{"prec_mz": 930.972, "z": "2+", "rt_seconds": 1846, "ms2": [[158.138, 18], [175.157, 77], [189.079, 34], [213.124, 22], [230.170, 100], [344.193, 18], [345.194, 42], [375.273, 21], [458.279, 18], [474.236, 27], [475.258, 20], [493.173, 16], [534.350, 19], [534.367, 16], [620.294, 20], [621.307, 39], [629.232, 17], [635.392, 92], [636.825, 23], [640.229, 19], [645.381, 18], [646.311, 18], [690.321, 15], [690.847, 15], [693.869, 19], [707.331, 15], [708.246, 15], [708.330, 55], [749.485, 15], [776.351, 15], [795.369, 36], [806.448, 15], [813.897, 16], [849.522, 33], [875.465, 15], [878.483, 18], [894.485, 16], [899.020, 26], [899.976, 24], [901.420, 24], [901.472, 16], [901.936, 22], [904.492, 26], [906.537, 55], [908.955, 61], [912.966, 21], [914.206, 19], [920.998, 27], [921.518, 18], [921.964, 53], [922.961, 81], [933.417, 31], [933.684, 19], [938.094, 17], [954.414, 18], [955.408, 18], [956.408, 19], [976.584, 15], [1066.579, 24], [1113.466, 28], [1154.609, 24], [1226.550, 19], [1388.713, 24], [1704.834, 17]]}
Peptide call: [+229.1629]-DEFSSC[+57.0215]GTITSAK[+229.1629] (very high, 99%)
Modifications: a TMT 6/10/11-plex tag on the N-terminus, carbamidomethylation on C6 and a TMT 6/10/11-plex tag on K13; Chemical formula: C73[13C]8H131N17[15N]2O28S; Calculated mass: 1859.9341 Da; Order taken from the database: S11-K13
Fragment annotation: 230.170 -> whole tag | 635.392 -> y(4) | 708.330 -> b(4) | 906.537 -> y(7) | 921.964 -> precursor-H2O++ | 345.194 -> b(1) | 621.307 -> b(3) | 795.369 -> b(5) | 849.522 -> y(6) | 1113.466 -> b(8) | 474.236 -> b(2) | 1066.579 -> y(8) | 534.350 -> y(3) | 956.408 -> b(6) 13C | 1226.550 -> b(9) | 955.408 -> b(6) | 690.321 -> b(4)-H2O

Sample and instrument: Experimental condition: organism: Haematococcus pluvialis; material: extracellular vesicles from culture medium; treatment: high light (350 µmol/m2/s) and sodium acetate (45 mM) stress; extract: exosome protein extraction kit, tryptic peptides; method: TMT labelling, HPLC fractionation, LC-MS/MS. Protease used: trypsin.